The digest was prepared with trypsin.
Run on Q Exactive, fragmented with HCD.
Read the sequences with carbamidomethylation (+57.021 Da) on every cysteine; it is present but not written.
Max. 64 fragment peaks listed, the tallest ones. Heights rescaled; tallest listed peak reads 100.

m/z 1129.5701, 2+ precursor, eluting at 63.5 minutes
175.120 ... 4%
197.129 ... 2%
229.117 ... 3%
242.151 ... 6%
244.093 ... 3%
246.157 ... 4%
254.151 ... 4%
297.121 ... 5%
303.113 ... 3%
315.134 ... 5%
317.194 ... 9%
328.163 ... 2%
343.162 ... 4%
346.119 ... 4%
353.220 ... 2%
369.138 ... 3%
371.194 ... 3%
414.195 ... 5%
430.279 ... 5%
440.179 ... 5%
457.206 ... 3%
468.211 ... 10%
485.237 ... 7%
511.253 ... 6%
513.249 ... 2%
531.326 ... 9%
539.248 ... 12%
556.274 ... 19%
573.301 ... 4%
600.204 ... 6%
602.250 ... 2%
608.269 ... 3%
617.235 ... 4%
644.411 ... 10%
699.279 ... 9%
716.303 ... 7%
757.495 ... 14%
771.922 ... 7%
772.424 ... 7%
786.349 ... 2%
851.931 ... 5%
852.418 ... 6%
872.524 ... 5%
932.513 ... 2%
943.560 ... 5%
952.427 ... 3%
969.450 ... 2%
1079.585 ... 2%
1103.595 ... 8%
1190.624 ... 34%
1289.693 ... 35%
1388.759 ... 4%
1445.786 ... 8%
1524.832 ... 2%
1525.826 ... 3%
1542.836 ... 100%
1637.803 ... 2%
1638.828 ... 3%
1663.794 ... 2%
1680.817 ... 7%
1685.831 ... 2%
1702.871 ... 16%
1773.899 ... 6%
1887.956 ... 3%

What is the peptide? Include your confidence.
1) AAVENACPGVVSCADILTLAAR (almost certain, 99%)

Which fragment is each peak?
y15 at 1542.836, y12 at 1289.693, y11 at 1190.624, b6 at 556.274, y16 at 1702.871, y7 at 757.495, b6-NH3 at 539.248, b5-NH3 at 468.211, y6 at 644.411, b7-NH3 at 699.279, y3 at 317.194, y5 at 531.326, y10 at 1103.595, y14 at 1445.786, y15++ iso1 at 772.424, b5 at 485.237, y15++ at 771.922, b7 at 716.303, b3 at 242.151, y17 at 1773.899, y4 at 430.279, y16++ at 851.931, y9 at 943.560, y8 at 872.524, y13 at 1388.759, int(VEN) at 343.162, int(PGV) at 254.151, int(NAC) at 346.119, y1 at 175.120, y2 at 246.157, y15-H2O iso1 at 1525.826, b4 at 371.194, y18 at 1887.956, int(EN) at 244.093, b10-NH3 at 952.427, int(VE) at 229.117, y16-NH3 at 1685.831, y15-H2O at 1524.832, int(PGVV) at 353.220, b10 at 969.450

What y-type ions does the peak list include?
y1, y2, y3, y4, y5, y6, y7, y8, y9, y10, y11, y12, y13, y14, y15, y16, y17 and y18.

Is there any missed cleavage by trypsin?
None.